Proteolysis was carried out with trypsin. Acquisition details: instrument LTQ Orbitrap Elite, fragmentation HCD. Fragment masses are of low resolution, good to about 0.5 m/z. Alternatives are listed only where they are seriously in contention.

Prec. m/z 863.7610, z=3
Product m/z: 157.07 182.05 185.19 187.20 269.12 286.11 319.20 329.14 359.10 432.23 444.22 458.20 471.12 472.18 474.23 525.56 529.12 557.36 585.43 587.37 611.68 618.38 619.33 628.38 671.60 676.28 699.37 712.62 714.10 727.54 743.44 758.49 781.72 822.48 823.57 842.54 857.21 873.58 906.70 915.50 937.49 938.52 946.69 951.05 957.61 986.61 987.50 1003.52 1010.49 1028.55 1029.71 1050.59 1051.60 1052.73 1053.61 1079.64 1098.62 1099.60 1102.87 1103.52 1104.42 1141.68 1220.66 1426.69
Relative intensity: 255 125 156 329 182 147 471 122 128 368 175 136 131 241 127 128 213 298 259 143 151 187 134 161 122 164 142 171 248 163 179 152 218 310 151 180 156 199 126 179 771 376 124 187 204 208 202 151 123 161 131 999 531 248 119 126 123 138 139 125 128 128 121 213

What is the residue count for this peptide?
The peptide is 26 residues long.

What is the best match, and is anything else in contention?
AIDDGISAGDILNNGLLDGM(+15.99)SVIGDK
Match probability: 99%

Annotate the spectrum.
157.07 [a2], 185.19 [b2], 319.20 [y3], 432.23 [y4], 444.22 [a5], 472.18 [b5], 557.36 [a6], 585.43 [b6], 618.38 [y6], 628.38 [b13^2+], 714.10 [b15^2+], 743.44 [b8], 781.72 [y15^2+], 822.48 [y8], 823.57 [y8 isotope], 937.49 [y9], 938.52 [y9 isotope], 986.61 [b20^2+], 1010.49 [b11-H2O], 1028.55 [b11], 1029.71 [b11 isotope], 1050.59 [y10], 1051.60 [y10 isotope], 1141.68 [b12], 1220.66 [y12], 1426.69 [b15]

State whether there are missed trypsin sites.
No, none.

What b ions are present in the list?
b2, b5, b6, b8, b11, b12, b13, b15 and b20.

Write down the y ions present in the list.
y3, y4, y6, y8, y9, y10, y12 and y15.